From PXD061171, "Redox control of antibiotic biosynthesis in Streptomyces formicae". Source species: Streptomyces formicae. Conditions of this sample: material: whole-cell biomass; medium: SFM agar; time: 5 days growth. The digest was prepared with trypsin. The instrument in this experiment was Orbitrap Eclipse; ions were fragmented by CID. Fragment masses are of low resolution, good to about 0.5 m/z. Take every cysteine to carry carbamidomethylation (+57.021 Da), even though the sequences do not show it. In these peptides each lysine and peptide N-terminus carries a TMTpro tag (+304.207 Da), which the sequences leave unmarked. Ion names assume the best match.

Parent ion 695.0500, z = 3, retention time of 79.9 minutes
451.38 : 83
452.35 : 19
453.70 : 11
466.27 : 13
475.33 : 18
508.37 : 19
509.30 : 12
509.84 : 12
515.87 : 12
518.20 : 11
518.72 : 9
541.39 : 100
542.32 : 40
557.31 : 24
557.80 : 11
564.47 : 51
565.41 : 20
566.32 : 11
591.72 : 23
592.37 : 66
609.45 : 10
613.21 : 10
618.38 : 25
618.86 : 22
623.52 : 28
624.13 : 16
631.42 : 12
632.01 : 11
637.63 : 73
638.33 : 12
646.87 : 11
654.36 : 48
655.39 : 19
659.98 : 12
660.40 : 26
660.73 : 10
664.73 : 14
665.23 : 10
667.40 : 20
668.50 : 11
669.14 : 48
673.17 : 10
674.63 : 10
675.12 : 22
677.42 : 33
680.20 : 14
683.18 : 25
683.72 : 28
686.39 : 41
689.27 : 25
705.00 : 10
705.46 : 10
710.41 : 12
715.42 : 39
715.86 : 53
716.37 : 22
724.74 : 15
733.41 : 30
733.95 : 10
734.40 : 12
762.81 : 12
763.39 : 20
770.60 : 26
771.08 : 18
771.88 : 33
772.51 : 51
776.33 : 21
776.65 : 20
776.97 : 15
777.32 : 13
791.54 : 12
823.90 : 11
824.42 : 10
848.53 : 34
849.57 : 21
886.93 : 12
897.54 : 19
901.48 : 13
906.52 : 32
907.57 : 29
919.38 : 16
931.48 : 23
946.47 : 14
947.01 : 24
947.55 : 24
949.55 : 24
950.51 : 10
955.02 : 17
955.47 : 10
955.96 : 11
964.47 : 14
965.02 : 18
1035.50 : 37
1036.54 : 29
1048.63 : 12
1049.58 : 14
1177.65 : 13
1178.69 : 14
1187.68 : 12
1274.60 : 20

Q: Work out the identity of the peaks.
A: 541.39: y5, 654.36: y6 +L, 791.54: y7 +H, 906.52: y8 +D, 453.70: y8(2+), 1035.50: y9 +E, 518.20: y9(2+), 848.53: b5, 949.55: b6 +T, 1048.63: b7 +V, 1177.65: b8 +E, 646.87: b9(2+) +D, 715.42: b10(2+) +H, 771.88: b11(2+) +L, 955.02: b15(2+), 931.48: b6-H2O, 618.38: b3 or y11(2+), 733.41: b4 or y13(2+), 689.27: prec-H2O(3+), 542.32: y5 isotope, 655.39: y6 isotope, 849.57: b5 isotope, 950.51: b6 isotope, 1036.54: y9 isotope

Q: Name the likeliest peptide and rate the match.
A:
* LSLDDTVEDHLPGLVR (0.99)

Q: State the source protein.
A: D-alanyl-D-alanine carboxypeptidase (KY5_7901, A0A291QMI9), residues 114 to 129.

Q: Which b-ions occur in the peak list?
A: b5, b6, b7, b8, b9, b10, b11 and b15.